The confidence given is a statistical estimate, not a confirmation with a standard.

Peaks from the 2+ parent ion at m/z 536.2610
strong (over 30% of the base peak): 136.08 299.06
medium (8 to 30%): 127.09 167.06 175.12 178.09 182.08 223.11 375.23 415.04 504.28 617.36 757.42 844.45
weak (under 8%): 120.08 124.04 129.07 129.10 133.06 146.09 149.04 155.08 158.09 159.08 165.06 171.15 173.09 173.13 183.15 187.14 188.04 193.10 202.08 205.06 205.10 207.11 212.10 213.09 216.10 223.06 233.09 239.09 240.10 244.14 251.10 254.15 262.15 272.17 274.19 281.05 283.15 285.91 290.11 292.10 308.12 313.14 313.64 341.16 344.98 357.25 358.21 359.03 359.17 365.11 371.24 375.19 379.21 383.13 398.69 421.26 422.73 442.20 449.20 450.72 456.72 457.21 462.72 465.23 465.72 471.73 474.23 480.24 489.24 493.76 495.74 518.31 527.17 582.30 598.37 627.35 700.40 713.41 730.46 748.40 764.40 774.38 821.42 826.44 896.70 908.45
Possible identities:
1. YSGM[Oxidation]LETVR (99%)
Mods: oxidation on M4
Molecular formula: C45H74N12O16S
Theoretical neutral mass: 1070.5066 Da
Mass error: +0.7 ppm
Intensity explained: 47%
Bond coverage: 8 of 8
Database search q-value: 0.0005
Species: Salpingoeca rosetta
Neutral mass: 1070.507 Da
Marked peaks:
m/z 175.12: y1
m/z 274.19: y2
m/z 375.23: y3
m/z 504.28: y4
m/z 617.36: y5
m/z 764.40: y6
m/z 821.42: y7
m/z 908.45: y8
m/z 251.10: b2
m/z 308.12: b3
m/z 158.09: y1-17
m/z 358.21: y3-17
m/z 700.40: y6-64
m/z 757.42: y7-64
m/z 844.45: y8-64
m/z 233.09: b2-18
m/z 290.11: b3-18
m/z 223.11: a2
m/z 292.10: internal SGM[Oxidation]
m/z 136.08: imm Y

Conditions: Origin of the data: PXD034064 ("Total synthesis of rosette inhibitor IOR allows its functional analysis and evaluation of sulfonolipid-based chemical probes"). Protein cleavage by trypsin.